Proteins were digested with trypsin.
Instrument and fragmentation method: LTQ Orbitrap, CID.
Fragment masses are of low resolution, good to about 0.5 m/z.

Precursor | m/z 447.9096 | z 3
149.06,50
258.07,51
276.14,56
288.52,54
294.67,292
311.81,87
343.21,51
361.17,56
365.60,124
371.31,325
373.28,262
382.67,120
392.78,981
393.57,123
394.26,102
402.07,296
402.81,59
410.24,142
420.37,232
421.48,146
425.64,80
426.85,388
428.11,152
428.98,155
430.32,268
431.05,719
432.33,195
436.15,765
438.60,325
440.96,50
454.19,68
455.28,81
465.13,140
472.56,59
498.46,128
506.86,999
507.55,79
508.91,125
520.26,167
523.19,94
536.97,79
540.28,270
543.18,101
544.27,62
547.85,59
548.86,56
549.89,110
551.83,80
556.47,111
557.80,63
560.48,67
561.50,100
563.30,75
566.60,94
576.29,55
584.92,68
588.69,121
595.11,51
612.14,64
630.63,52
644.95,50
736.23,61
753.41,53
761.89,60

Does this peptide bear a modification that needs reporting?
No, nothing to report.

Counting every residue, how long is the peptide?
12 amino acid residues.

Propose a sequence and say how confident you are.
ETVNNPVSKPTR
How sure: 98%

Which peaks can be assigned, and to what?
276.14,y2
373.28,y3
392.78,y7(2+)
506.86,y9(2+)
556.47,y10(2+)
371.31,y10(3+)
258.07,y2-H2O
540.28,b5-H2O

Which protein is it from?
Methyl-accepting chemotaxis protein (LNN31_12380, A0ABY6HB57, Acetobacterium wieringae), residues 537 to 548; the same sequence is also encoded elsewhere (other genes: 1).

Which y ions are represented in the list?
y2, y3, y7, y9 and y10.